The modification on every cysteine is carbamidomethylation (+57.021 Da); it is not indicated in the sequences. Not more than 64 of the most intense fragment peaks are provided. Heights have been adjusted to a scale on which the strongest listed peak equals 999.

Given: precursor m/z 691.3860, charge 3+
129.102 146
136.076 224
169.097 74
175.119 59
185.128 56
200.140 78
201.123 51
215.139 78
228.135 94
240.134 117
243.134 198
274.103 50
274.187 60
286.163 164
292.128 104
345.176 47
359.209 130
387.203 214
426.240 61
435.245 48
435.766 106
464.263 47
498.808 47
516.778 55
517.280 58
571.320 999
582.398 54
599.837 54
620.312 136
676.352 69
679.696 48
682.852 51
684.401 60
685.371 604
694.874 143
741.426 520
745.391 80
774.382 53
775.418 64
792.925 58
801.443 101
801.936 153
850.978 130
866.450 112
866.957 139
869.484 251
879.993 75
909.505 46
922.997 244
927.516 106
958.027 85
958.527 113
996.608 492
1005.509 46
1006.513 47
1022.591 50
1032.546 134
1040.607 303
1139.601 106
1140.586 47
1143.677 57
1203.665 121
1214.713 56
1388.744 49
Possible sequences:
* KAGLLVEDTLYQGLPAEVR: 99%
Modified residues: none | Molecular formula: C93H154N24O29 | Error: +2.3 ppm | Matched intensity: 48% | Neutral mass: 2071.136 Da | Order not fixed by the main ion series: K1-A2, G3-V6, E7-T9, P15-E17
Annotated peaks: 571.32 y5; 741.43 y7; 1040.61 b10; 869.48 y8; 136.08 immonium Y; 286.16 y5 2+; 694.87 b13 2+; 1032.55 y9; 1203.67 b11; 240.13 b3-NH3; 927.52 b9; 292.13 int YQ; 215.14 int TL; 200.14 b2; 169.10 int PA; 426.24 y8-H2O 2+; 274.19 y2; 684.40 y6; 175.12 y1; 517.28 y9 2+ isotope; 516.78 y9 2+; 582.40 b6; 1022.59 b10-H2O; 1388.74 b13; 435.25 y8 2+; 464.26 b9 2+; 909.51 b9-H2O

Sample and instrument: Sample conditions: run type: standard. Note that fragmentation was by HCD. Sample: chemically synthesised peptides.